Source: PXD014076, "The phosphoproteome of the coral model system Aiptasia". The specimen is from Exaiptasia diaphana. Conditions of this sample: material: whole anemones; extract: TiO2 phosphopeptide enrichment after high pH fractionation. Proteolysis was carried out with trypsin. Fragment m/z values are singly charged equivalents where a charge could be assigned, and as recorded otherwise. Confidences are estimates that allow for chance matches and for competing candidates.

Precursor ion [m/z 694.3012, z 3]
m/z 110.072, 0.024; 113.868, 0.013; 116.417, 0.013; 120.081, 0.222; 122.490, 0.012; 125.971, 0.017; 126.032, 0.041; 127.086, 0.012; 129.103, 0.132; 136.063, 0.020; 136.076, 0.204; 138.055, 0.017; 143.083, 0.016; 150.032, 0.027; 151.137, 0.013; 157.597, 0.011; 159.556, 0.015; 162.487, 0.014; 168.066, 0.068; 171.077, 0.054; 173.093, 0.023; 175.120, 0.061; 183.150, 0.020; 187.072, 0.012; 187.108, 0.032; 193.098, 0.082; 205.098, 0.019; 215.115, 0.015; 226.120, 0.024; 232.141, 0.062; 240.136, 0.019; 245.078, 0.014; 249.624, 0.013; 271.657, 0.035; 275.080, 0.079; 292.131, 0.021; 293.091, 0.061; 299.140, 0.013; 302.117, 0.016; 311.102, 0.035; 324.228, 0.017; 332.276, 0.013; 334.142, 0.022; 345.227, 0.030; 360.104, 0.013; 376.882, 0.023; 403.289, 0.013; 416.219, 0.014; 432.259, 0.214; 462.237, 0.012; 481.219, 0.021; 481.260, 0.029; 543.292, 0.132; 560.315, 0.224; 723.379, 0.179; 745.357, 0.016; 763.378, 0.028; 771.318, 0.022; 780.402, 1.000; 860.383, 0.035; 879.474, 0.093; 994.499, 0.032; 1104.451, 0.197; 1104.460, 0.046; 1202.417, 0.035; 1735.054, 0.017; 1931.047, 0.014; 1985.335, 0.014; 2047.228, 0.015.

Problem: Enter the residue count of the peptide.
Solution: Peptide length = 18 residues.

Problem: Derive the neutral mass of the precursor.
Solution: Take the m/z, subtract 1.00728, multiply what remains by 3, and you get 2079.882 Da.

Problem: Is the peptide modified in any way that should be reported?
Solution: Yes. Modification entry: phosphorylation on S6.

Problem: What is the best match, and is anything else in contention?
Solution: FGEKVS(ph)DDEDVGYQSLGR 99%

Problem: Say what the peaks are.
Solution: 120.081: F immonium; 136.076: Y immonium; 175.120: y1; 187.072: internal GE; 205.098: b2; 215.115: y2-NH3; 232.141: y2; 245.078: internal DE; 271.657: y5-H2O^2; 292.131: internal YQ; 334.142: b3; 345.227: y3; 360.104: internal DDE; 432.259: y4; 462.237: b4; 543.292: b5-H2O; 560.315: y5; 723.379: y6; 745.357: b7-H3PO4; 763.378: y7-NH3; 780.402: y7; 860.383: b8-H3PO4; 879.474: y8; 994.499: y9; 1104.451: b10-H3PO4

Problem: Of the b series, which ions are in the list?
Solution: b2, b3 and b4.

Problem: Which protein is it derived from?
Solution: Rootletin-like coiled-coil domain-containing protein (A0A913X998), residues 16 to 33.